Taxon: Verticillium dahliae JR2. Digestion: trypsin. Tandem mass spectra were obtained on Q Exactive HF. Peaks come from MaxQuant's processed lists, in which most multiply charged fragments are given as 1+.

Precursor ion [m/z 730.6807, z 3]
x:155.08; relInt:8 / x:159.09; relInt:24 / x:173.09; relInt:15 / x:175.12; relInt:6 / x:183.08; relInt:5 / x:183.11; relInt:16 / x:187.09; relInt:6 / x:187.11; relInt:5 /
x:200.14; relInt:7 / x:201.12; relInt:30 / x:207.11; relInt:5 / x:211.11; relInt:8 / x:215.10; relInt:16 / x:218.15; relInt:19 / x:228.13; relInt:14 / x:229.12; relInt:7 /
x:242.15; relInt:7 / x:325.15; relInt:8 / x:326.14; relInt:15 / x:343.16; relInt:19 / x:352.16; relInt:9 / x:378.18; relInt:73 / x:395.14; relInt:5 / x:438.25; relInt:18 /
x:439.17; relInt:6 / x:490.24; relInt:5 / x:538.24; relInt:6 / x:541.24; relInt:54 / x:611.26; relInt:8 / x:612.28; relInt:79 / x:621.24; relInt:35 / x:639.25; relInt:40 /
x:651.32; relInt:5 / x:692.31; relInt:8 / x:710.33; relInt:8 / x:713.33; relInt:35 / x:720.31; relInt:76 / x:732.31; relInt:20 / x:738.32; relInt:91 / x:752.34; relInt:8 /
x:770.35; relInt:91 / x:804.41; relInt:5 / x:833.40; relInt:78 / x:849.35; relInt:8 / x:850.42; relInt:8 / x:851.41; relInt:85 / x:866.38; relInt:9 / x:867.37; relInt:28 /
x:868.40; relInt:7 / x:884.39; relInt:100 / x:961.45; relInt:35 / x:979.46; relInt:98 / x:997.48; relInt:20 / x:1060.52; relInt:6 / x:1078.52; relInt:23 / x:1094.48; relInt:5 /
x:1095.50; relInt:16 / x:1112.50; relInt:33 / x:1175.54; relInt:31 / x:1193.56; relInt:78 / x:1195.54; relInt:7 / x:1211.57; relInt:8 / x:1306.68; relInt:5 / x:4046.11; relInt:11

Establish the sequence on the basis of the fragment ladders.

The precursor m/z of 730.6807 at charge 3+ translates to a neutral mass of 2189.020 Da.

The y ladder begins at 19.018 (water plus a proton) and is read from the C-terminus:
y2 218.15: +199.13 = a gap that fits A + K (order open)
y3 378.18: +160.03 = C(+57.02)
y4 541.24: +163.06 = Y
y5 612.28: +71.04 = A
y6 713.33: +101.05 = T
y7 770.35: +57.02 = G
y8 884.39: +114.04 = N
y9 997.48: +113.09 = L/I
y10 1112.50: +115.02 = D
y11 1211.57: +99.07 = V
Last y -> MH+ (whole peptide): 978.46 = an unread stretch

The b series is read from the N-terminus and starts from a proton (1.007):
b? 639.25: +638.24 = an unread stretch
b? 738.32: +99.07 = V
b? 851.41: +113.09 = L/I
b? 979.46: +128.05 = Q
b? 1078.52: +99.06 = V
b? 1193.56: +115.04 = D

These singly charged ions give only part of the sequence: [gap 638.24]VLQVDLNGTAYC[+57.0215][gap 199.13]. Read L as L or I.

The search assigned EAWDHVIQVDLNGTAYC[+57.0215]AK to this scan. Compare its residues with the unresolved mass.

- EAWDH: calculated 638.245, observed 638.24
- AK: calculated 199.132, observed 199.13
The whole peptide comes to 2189.021 Da, against 2189.020 measured.

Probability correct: 99%
Peak annotations:
  159.09 W immonium
  173.09 a(2)
  183.08 b(2)-H2O
  187.11 internal VD-CO
  200.14 y(2)-H2O
  201.12 y(2)-NH3
  215.10 internal VD
  218.15 y(2)
  228.13 internal QV
  229.12 internal DL
  242.15 internal IQ
  343.16 internal QVD
  352.16 internal DHV
  378.18 y(3)
  395.14 internal AYC[+57.0215]
  439.17 internal WDH
  538.24 internal WDHV
  541.24 y(4)
  611.26 a(5)
  612.28 y(5)
  621.24 b(5)-H2O
  639.25 b(5)
  713.33 y(6)
  720.31 b(6)-H2O
  738.32 b(6)
  752.34 y(7)-H2O
  770.35 y(7)
  833.40 b(7)-H2O
  851.41 b(7)
  866.38 y(8)-H2O
  867.37 y(8)-NH3
  884.39 y(8)
  961.45 b(8)-H2O
  979.46 b(8)
  997.48 y(9)
  1060.52 b(9)-H2O
  1078.52 b(9)
  1112.50 y(10)
  1175.54 b(10)-H2O
  1193.56 b(10)
  1211.57 y(11)